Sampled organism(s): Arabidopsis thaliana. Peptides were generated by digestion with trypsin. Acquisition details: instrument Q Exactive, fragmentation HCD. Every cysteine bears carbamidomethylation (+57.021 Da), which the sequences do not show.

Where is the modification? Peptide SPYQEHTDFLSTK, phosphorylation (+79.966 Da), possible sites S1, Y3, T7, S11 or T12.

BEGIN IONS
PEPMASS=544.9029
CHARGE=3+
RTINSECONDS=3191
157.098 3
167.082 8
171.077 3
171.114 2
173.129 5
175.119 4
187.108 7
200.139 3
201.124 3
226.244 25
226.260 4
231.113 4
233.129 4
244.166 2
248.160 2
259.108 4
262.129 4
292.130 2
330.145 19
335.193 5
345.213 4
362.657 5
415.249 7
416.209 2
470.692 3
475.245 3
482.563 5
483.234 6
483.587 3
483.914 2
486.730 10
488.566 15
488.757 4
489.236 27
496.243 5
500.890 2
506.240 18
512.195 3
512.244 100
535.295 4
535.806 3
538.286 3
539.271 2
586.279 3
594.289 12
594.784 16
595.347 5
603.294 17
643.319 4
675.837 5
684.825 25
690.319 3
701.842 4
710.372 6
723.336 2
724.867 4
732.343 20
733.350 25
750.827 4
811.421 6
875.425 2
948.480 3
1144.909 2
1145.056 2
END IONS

Position of the modification: S1. Written out: S(ph)PYQEHTDFLSTK. Fits S1, not Y3: y_11²⁺ at 684.825 and y_12²⁺ at 733.350. The ions y_10²⁺ at 603.294, y_11²⁺ at 684.825 and y_12²⁺ at 733.350 fit S1 and not T7. Placement on S1 fits y_10²⁺ at 603.294, y_11²⁺ at 684.825 and y_12²⁺ at 733.350; placement on S11 does not.

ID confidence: very strong, 99%
Fragment ions:
b_2-H3PO4 167.08
internal-LS-CO 173.13
internal-LS 201.12
y_2 248.16
internal-YQ 292.13
b_3-H3PO4 330.15
y_3 335.19
b_6-H3PO4²⁺ 362.66
b_8-H3PO4²⁺ 470.69
y_12³⁺ 489.24
p-H3PO4³⁺ 512.24
y_10-H2O²⁺ 594.29
y_10-NH3²⁺ 594.78
y_5 595.35
y_10²⁺ 603.29
y_11²⁺ 684.83
y_6 710.37
y_12²⁺ 733.35
y_7 811.42
y_8 948.48